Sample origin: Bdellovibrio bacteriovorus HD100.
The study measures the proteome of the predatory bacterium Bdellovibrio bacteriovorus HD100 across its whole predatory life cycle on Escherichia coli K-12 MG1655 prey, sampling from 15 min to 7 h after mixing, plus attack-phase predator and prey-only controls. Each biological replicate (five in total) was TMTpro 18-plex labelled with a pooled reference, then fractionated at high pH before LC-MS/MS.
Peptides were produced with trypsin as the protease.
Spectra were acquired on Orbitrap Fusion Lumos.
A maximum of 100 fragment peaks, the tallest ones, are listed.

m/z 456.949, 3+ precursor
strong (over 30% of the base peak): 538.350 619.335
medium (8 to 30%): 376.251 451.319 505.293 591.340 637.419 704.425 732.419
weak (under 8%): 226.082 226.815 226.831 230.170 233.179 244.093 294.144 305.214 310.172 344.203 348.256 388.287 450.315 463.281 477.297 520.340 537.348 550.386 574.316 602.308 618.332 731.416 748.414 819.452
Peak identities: y1 (451.319), y2 (538.350), y3 (637.419), b1 (376.251), b2 (505.293), b3 (619.335), b4 (732.419), y2-18 (520.340), b3-17 (602.308), a1 (348.256), a2 (477.297), a3 (591.340), a4 (704.425), internal EN-18 (226.082), internal EN (244.093), cleaved tag (305.214)
Leading candidate: [TMTpro]-AENIVSK[TMTpro] (prob. 99%)
Modifications: a TMTpro tag on the N-terminus and a TMTpro tag on K7; Formula: C48[13C]14H107N11[15N]4O18; Theoretical neutral mass: 1367.8270 Da; Backbone bonds with an ion: 6 of 6; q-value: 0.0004; Species: Bdellovibrio bacteriovorus; Measured neutral mass: 1367.825 Da